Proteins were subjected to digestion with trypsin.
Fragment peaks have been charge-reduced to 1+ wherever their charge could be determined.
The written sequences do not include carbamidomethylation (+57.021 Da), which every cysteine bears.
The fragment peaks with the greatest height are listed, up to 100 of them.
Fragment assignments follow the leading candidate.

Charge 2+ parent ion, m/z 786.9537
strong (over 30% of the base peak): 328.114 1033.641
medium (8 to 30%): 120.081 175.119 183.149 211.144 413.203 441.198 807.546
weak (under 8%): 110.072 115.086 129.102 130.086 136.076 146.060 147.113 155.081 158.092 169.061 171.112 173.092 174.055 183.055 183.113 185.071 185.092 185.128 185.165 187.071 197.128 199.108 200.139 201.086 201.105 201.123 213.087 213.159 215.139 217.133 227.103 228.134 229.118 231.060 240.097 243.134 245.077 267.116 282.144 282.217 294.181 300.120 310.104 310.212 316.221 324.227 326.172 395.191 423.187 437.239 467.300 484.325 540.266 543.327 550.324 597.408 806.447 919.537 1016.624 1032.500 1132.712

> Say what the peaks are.
175.12 (y1); 484.33 (y4); 597.41 (y5); 807.55 (y7); 1033.64 (y9); 1132.71 (y10); 231.06 (b2); 328.11 (b3); 441.20 (b4); 540.27 (b5); 158.09 (y1-NH3); 467.30 (y4-NH3); 310.10 (b3-H2O); 423.19 (b4-H2O); 300.12 (a3); 413.20 (a4); 183.15 (int PI-CO); 185.09 (int DP-CO); 185.17 (int IV-CO); 197.13 (int VP); 199.11 (int PE-CO); 211.14 (int PI); 213.09 (int DP); 213.16 (int IV); 227.10 (int PE); 310.21 (int PIV); 324.23 (int PLL); 326.17 (int DPI); 437.24 (int PEPL); 550.32 (int PEPLL)

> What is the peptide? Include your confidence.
{"DDPIVPEPLLPIVR": "secure, 99%"}